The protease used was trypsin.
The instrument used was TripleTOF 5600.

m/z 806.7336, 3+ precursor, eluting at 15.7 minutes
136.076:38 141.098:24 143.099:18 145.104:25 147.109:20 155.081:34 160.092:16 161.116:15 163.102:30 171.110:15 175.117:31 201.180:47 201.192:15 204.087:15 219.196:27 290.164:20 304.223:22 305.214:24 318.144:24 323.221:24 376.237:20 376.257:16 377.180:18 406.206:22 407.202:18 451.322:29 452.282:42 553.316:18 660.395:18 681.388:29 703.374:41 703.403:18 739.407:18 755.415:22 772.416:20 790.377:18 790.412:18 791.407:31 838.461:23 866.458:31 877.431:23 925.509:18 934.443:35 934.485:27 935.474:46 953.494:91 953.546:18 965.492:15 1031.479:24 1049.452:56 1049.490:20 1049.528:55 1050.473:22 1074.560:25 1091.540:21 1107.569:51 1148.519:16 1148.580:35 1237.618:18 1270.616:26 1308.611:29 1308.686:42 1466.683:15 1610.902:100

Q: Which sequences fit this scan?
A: [+304.2054]-FTQGQSPGYVDGSSPSLGSSR, 0.99

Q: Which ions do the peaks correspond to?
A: 136.076 -> Y immonium | 175.117 -> y1 | 305.214 -> intact tag | 318.144 -> int PGY | 406.206 -> y4 | 452.282 -> b1 | 681.388 -> b3 | 703.374 -> y7 | 790.412 -> y8 | 866.458 -> b5 | 877.431 -> y9 | 934.443 -> y10 | 935.474 -> b6-H2O | 953.494 -> b6 | 1031.479 -> y11-H2O | 1049.490 -> y11 | 1107.569 -> b8 | 1270.616 -> b9

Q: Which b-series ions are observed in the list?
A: b1, b3, b5, b6, b8 and b9.

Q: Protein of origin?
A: Uncharacterized protein (Ahy_A02g006391, A0A445E9Q6), residues 41 to 61.

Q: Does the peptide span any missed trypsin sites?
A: No missed sites.